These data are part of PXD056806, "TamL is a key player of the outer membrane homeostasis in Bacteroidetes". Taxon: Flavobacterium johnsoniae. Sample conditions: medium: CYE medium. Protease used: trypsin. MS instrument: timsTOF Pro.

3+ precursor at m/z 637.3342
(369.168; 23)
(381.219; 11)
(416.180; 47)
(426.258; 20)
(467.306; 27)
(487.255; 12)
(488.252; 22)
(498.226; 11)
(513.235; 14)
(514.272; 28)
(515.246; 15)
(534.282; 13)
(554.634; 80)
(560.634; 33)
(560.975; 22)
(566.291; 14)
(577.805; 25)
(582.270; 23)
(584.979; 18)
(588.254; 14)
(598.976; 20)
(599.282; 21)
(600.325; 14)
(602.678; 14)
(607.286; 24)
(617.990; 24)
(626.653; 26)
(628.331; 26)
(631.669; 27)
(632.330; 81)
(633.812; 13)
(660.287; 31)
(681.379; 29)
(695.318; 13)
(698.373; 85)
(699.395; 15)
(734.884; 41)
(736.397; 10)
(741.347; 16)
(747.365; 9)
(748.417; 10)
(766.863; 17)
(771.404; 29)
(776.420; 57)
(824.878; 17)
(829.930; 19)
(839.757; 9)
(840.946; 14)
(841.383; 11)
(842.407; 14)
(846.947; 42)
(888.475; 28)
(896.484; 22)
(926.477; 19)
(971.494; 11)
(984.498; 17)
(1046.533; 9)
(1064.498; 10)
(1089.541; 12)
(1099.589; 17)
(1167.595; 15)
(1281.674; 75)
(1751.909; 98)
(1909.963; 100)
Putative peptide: TEQGVIQGLTSHYAHLR - high, 90%
Modifications: none
Calculated monoisotopic mass: 1908.9806 Da
Mass error: +0.1 ppm
Measured neutral mass: 1908.981 Da
Marked peaks: y12 2+ 698.373; y14 2+ 776.420; b4 416.180; y15 3+ 560.634; parent-NH3 3+ 631.669; b6 628.331; y10 2+ 577.805; b9 926.477; y8 984.498; b5 515.246; b5-NH3 498.226